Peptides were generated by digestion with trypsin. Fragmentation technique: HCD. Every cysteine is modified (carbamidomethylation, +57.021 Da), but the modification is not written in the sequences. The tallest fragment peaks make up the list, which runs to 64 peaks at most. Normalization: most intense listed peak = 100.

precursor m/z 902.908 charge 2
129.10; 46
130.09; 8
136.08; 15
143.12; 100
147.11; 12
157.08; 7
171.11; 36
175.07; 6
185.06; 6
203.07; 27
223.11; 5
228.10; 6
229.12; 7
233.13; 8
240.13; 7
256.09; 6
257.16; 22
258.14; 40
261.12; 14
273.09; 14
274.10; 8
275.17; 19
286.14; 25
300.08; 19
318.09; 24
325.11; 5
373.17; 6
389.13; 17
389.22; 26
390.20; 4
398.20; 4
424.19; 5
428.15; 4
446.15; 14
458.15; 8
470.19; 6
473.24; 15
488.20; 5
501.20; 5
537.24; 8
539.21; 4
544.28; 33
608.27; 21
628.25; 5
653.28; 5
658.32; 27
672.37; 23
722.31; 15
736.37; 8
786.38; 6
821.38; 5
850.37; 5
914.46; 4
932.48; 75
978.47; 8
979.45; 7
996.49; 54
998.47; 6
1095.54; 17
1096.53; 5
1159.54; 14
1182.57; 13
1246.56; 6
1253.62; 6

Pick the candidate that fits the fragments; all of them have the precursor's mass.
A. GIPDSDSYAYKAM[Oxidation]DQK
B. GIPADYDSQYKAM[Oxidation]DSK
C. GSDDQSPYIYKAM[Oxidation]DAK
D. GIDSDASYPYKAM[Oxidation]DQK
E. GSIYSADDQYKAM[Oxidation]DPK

D: GIDSDASYPYKAM[Oxidation]DQK. Per candidate, the matched b and y ions number 7 for A, 2 for B, 1 for C, 13 for D and 3 for E.

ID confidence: 99%
Matched peaks: y1-18 at 129.10; y1-17 at 130.09; imm Y at 136.08; a2 at 143.12; y1 at 147.11; b2 at 171.11; int DS-28 at 175.07; int DS-18 at 185.06; int DS at 203.07; int ID at 229.12; int YP-28 at 233.13; int SDA-18 at 256.09; y2-18 at 257.16; a3 at 258.14; int YP at 261.12; int SDA at 274.10; y2 at 275.17; b3 at 286.14; int DSD-18 at 300.08; int DSD at 318.09; b4 at 373.17; int DSDA at 389.13; int PYK at 389.22; y3 at 390.20; int YPY at 424.19; b5-18 at 470.19; y4-64 at 473.24; b5 at 488.20; y4 at 537.24; y5-64 at 544.28; y5 at 608.27; b7-18 at 628.25; y6-64 at 672.37; int PYKAM[Oxidation]D at 722.31; y6 at 736.37; y8-64 at 932.48; y8-18 at 978.47; y8-17 at 979.45; y8 at 996.49; y9-64 at 1095.54; y9 at 1159.54; y10-64 at 1182.57; y10 at 1246.56; y11-64 at 1253.62